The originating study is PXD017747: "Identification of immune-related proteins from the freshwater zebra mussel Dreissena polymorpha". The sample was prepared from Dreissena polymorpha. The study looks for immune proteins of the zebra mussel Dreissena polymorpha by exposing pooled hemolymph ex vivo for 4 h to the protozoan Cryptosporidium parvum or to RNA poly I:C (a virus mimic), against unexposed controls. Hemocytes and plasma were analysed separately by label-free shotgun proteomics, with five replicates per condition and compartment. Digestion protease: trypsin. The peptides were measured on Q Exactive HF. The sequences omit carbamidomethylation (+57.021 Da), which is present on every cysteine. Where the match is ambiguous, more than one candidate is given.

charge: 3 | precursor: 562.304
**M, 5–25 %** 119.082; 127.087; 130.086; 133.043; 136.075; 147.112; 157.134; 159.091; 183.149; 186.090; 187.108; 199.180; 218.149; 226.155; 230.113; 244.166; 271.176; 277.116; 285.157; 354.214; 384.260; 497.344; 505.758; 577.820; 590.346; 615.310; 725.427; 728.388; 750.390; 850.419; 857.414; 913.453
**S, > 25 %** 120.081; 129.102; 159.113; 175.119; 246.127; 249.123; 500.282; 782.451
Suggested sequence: FETQGLNIGPKPANAK, 0.90
Modified residues: none; Molecular formula: C75H121N21O23; Backbone bonds with an ion: 7 of 15; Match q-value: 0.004; Source protein: FYN-binding protein (DPMN_083797, A0A9D3YDM2); Protein's organism: Dreissena polymorpha; Observed mass: 1683.890 Da; Order taken from the database: F1-E2, T3-Q4, G5-I8, P10-K11, P12-N14
Marked peaks: 120.081 immonium F; 129.102 y1-H2O; 130.086 y1-NH3; 147.112 y1; 218.149 y2; 249.123 a2; 277.116 b2; 285.157 internal GLN; 500.282 y5; 590.346 y12(2+); 725.427 y7; 782.451 y8